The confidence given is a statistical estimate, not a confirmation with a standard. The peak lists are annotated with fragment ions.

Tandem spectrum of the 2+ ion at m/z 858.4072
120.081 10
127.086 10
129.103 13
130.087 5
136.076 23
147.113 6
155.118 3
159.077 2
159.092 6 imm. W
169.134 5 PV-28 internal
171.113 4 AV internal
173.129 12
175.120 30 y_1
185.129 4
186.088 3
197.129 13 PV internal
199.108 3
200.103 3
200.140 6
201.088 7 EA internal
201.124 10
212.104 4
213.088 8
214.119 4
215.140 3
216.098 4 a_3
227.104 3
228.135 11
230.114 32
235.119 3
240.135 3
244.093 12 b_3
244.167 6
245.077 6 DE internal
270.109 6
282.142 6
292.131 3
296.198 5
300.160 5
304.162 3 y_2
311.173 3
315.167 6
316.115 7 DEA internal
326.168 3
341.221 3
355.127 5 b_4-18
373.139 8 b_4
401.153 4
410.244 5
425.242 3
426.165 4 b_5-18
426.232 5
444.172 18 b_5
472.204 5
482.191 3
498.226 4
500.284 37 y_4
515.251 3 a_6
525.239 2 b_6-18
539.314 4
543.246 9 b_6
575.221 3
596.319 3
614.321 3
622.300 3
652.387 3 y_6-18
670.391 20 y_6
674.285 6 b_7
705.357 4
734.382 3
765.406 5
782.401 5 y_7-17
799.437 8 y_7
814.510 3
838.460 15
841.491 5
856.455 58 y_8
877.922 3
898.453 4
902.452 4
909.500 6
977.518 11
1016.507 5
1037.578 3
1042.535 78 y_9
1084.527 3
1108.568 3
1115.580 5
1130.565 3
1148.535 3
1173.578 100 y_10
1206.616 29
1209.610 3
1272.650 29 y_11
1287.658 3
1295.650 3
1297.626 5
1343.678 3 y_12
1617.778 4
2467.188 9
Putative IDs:
* AGDEAVMWGEGLPVER | secure
PTMs: none
Elemental formula: C74H114N20O25S
Precursor error: +0.8 ppm
Matched intensity: 54%
Bonds covered: 11 of 15
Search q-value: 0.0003
Measured neutral mass: 1714.800 Da
Stretches of unproven order: A1-D3, G11-L12, P13-V14

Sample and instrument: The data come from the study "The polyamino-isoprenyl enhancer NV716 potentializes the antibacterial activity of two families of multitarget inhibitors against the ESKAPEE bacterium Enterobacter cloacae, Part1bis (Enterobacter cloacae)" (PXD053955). Source species: Enterobacter cloacae. Sample conditions: strain: ATCC 23355; material: cell lysate; extract: streptavidin enrichment of click-labelled proteins. Enzyme used for proteolysis: trypsin. Analysis was carried out on Q Exactive Plus. The peak lists were processed by MaxQuant, which moves fragments of known charge to their 1+ m/z.